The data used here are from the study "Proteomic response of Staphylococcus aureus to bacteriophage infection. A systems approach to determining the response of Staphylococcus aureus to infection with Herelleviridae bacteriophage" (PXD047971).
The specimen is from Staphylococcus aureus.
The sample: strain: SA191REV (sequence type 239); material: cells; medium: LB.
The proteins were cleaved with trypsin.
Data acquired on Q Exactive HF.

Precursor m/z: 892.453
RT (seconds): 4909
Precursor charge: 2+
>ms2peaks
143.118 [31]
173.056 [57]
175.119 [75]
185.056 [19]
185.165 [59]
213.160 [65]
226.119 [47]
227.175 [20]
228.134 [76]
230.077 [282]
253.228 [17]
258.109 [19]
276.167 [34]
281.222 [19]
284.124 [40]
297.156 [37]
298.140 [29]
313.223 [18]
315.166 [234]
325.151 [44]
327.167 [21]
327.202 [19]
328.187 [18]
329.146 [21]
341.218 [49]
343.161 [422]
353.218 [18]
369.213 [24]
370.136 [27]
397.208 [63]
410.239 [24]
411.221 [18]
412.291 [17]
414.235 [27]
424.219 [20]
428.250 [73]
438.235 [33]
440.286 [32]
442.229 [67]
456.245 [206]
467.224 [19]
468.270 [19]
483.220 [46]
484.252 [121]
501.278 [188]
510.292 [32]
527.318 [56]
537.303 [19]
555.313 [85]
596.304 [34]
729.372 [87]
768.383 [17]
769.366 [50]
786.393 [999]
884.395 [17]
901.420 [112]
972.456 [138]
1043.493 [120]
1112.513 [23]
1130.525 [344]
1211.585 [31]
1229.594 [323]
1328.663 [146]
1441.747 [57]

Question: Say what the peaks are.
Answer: 175.119 y(1) +R, 276.167 y(2) +T, 501.278 y(4) +PQ, 729.372 y(6) +PM, 786.393 y(7) +G, 901.420 y(8) +D, 972.456 y(9) +A, 1043.493 y(10) +A, 1130.525 y(11) +S, 1229.594 y(12) +V, 1328.663 y(13) +V, 1441.747 y(14) +L, 173.056 b(2) +DG, 230.077 b(3) +G, 343.161 b(4) +I, 456.245 b(5) +L, 555.313 b(6) +V, 484.252 y(4)-NH3, 768.383 y(7)-H2O, 769.366 y(7)-NH3, 884.395 y(8)-NH3, 1112.513 y(11)-H2O, 1211.585 y(12)-H2O, 325.151 b(4)-H2O, 438.235 b(5)-H2O, 537.303 b(6)-H2O, 315.166 a(4), 428.250 a(5), 527.318 a(6), 185.165 int LV-CO, 213.160 int LV, 226.119 int PQ, 227.175 int IL, 228.134 int GGI, 258.109 int AAD, 327.167 int PQT, 341.218 int GGIL

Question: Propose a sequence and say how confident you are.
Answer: DGGILVVSAADGPMPQTR, probability 0.99

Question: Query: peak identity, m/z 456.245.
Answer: The peak at m/z 456.245 belongs to b(5), i.e. the first 5 residues (DGGIL), charge 1+.

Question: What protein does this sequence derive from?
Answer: Elongation factor Tu (tuf, P64028), residues 100 to 117.

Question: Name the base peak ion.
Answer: m/z 786.393 corresponds to y(7), i.e. the last 7 residues (GPMPQTR), charge 1+.

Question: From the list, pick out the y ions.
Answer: y1, y2, y4, y6, y7, y8, y9, y10, y11, y12, y13 and y14.